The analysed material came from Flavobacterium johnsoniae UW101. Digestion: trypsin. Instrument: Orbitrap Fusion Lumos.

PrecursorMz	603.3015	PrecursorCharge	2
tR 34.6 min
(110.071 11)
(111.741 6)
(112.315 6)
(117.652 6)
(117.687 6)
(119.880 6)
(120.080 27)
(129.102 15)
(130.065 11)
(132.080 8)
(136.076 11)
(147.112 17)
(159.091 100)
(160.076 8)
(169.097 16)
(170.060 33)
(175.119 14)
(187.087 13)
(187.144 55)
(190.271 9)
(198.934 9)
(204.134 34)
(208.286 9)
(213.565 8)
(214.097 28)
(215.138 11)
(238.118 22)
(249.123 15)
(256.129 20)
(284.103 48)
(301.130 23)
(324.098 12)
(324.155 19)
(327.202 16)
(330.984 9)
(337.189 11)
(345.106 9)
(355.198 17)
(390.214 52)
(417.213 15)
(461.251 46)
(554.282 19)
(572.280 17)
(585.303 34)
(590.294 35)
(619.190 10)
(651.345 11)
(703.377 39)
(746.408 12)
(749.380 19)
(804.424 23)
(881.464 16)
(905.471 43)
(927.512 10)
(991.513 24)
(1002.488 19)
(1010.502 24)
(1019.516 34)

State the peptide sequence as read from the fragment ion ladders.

The precursor ion at m/z 603.3015 carries charge 2+, so its neutral mass is 1204.588 Da.

y series, reading in from the C-terminus, initial value water plus a proton (19.018):
y1 147.112: +128.094 = K
y2 204.134: +57.022 = G
y3 390.214: +186.080 = W
y4 461.251: +71.037 = A
y5 590.294: +129.043 = E
y6 703.377: +113.083 = L/I
y7 804.424: +101.047 = T
y8 905.471: +101.047 = T
y9 1019.516: +114.045 = N
How far from the last y ion to MH+? 186.08 = W

This spectrum was matched to WNTTLEAWGK, which has a computed mass of 1204.588 Da. These steps cannot tell L from I.

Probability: 0.99
Identified fragments: 129.102 is y1-H2O; 147.112 is y1; 159.091 is Imm-W; 187.144 is int TL-CO; 204.134 is y2; 215.138 is int TL; 284.103 is b2-NH3; 301.130 is b2; 390.214 is y3; 461.251 is y4; 572.280 is y5-H2O; 590.294 is y5; 703.377 is y6; 804.424 is y7; 905.471 is y8; 1019.516 is y9